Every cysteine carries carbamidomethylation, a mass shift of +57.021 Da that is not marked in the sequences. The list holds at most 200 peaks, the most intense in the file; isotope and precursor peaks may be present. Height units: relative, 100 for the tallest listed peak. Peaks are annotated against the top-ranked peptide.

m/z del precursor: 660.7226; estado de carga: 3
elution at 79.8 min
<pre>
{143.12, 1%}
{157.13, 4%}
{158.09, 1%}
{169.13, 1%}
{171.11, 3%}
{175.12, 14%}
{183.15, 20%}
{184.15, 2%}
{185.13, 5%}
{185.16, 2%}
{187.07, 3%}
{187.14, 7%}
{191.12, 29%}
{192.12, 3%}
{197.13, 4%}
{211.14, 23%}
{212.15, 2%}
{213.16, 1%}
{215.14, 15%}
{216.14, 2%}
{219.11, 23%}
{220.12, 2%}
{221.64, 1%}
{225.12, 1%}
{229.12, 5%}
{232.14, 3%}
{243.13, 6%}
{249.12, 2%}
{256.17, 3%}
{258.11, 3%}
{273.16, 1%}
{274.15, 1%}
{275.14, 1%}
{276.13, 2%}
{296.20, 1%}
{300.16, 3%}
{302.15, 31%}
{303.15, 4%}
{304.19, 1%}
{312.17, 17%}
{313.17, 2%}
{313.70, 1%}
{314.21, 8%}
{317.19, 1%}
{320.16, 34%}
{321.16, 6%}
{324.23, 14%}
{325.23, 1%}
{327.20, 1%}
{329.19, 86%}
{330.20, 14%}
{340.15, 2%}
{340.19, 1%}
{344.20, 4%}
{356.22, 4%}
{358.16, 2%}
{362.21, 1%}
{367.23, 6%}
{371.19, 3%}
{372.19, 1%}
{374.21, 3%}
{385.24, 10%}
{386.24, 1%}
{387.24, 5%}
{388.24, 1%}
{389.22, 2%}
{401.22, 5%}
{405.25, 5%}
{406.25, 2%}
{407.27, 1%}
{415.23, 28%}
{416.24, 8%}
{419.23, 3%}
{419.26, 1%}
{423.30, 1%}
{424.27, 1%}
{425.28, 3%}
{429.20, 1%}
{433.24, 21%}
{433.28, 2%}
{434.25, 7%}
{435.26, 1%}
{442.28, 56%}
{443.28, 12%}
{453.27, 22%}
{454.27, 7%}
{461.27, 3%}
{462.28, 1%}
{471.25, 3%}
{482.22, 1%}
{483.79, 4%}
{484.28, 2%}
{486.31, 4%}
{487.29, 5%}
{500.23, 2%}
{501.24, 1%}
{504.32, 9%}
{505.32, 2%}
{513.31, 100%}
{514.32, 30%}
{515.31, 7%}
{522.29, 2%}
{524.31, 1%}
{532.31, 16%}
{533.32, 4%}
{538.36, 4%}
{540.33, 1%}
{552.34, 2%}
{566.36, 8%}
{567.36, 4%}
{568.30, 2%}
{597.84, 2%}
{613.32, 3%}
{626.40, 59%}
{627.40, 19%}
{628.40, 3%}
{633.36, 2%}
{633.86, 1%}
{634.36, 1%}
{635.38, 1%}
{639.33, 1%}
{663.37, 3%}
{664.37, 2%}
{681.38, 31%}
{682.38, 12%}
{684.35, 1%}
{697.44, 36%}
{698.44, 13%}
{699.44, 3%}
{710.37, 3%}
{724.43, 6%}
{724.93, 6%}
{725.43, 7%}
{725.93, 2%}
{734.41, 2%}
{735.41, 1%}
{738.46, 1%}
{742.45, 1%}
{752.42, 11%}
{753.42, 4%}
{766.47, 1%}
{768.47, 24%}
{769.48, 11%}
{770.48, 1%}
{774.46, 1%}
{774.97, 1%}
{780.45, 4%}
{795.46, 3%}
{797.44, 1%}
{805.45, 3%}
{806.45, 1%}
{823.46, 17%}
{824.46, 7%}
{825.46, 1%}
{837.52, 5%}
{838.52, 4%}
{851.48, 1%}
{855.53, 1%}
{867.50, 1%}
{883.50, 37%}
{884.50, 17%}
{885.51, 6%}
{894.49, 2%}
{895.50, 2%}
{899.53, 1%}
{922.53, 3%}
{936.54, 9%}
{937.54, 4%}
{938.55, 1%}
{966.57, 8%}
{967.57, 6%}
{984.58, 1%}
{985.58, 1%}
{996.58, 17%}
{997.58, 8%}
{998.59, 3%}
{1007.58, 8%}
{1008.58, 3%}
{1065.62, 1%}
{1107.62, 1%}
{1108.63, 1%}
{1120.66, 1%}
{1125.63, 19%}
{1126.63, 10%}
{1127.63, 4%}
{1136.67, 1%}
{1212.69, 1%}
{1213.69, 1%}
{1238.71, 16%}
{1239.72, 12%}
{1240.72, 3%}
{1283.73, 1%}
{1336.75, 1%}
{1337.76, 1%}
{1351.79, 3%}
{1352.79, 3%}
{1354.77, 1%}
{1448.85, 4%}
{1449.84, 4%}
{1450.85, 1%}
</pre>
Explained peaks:
- y1, 175.12
- y2, 232.14
- y3, 329.19
- y4, 442.28
- y4++, 221.64
- y5, 513.31
- y6, 626.40
- y6++, 313.70
- y7, 697.44
- y8, 768.47
- y9, 883.50
- y10, 996.58
- y11, 1125.63
- y12, 1238.71
- y13, 1351.79
- y14, 1448.85
- y14++, 724.93
- y15++, 774.46
- b2, 219.11
- b3, 320.16
- b4, 433.24
- b5, 532.31
- b7, 742.45
- b8, 855.53
- b9, 984.58
- b11, 1212.69
- b12, 1283.73
- b13, 1354.77
- y1-NH3, 158.09
- y3-NH3, 312.17
- y4-H2O, 424.27
- y11-H2O, 1107.62
- b3-H2O, 302.15
- b4-H2O, 415.23
- b7-H2O, 724.43
- b8-H2O, 837.52
- b9-H2O, 966.57
- b13-H2O, 1336.75
- a2, 191.12
- a4, 405.25
- a5, 504.32
- internal AL-CO, 157.13
- internal VP-CO, 169.13
- internal PL-CO, 183.15
- internal AL, 185.13
- internal LV-CO, 185.16
- internal DA, 187.07
- internal TL-CO, 187.14
- internal VP, 197.13
- internal PL, 211.14
- internal LV, 213.16
- internal TL, 215.14
- internal LE-H2O, 225.12
- internal LD, 229.12
- internal LE, 243.13
- internal FT, 249.12
- internal AAL, 256.17
- internal DAA, 258.11
- internal TLV-H2O, 296.20
- internal LDA, 300.16
- internal TLV, 314.21
- internal PLL, 324.23
- internal AALA, 327.20
- internal ELD-H2O, 340.15
- internal FTL-H2O, 344.20
- internal LLE, 356.22
- internal ELD, 358.16
- internal FTL, 362.21
- internal LDAA, 371.19
- internal LVPL, 423.30
- internal ELDA, 429.20
- internal PLLE, 453.27
- internal FTLV, 461.27
- internal LELD, 471.25
- internal PLLEL, 566.36
- internal PLLELD, 681.38
- internal PL-CO isotope, 184.15
- a2 isotope, 192.12
- internal PL isotope, 212.15
- internal TL isotope, 216.14
- b2 isotope, 220.12
- b3-H2O isotope, 303.15
- y3-NH3 isotope, 313.17
- b3 isotope, 321.16
- internal PLL isotope, 325.23
- y3 isotope, 330.20
- internal LDAA isotope, 372.19
- a4 isotope, 406.25
- b4-H2O isotope, 416.24
- b4 isotope, 434.25
- y4 isotope, 443.28
- internal PLLE isotope, 454.27
- internal FTLV isotope, 462.28
- a5 isotope, 505.32
- y5 isotope, 514.32
- b5 isotope, 533.32
- internal PLLEL isotope, 567.36
- y6 isotope, 627.40
- y6 2nd isotope, 628.40
- internal PLLELD isotope, 682.38
- y7 isotope, 698.44
- y7 2nd isotope, 699.44
- y14++ isotope, 725.43
- y14++ 2nd isotope, 725.93
- y8 isotope, 769.48
- y8 2nd isotope, 770.48
- y15++ isotope, 774.97
- b8-H2O isotope, 838.52
- y9 isotope, 884.50
- y9 2nd isotope, 885.51
- b9-H2O isotope, 967.57
- b9 isotope, 985.58
- y10 isotope, 997.58
- y10 2nd isotope, 998.59
- y11-H2O isotope, 1108.63
- y11 isotope, 1126.63
- y11 2nd isotope, 1127.63
- b11 isotope, 1213.69
- y12 isotope, 1239.72
- y12 2nd isotope, 1240.72
- b13-H2O isotope, 1337.76
- y13 isotope, 1352.79
- y14 isotope, 1449.84
- y14 2nd isotope, 1450.85
Top candidate: AFTLVPLLELDAALAIPGR
Reliability: 0.99
Molecular formula: C93H154N22O25 | Mass error: +0.2 ppm | Share of listed intensity explained: 85% | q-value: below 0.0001 | Protein match: 2-amino-4-hydroxy-6-hydroxymethyldihydropteridine pyrophosphokinase (folK, Q0K764) | Protein positions: 121-139 | Organism: Cupriavidus necator | Stretches of unproven order: A1-F2

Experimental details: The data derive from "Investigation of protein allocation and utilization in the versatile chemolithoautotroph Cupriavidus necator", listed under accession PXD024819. Sample from Cupriavidus necator H16. Conditions of this sample: strain: H16 (DSM 428); genome: GCA_000009285.2; material: whole cells; setting: chemostat steady state; medium: minimal medium, ammonium limitation (fructose carbon source); dilution rate: 0.25 per hour. Proteins were cut into peptides with trypsin. The instrument was Q Exactive HF, and the fragmentation method was HCD.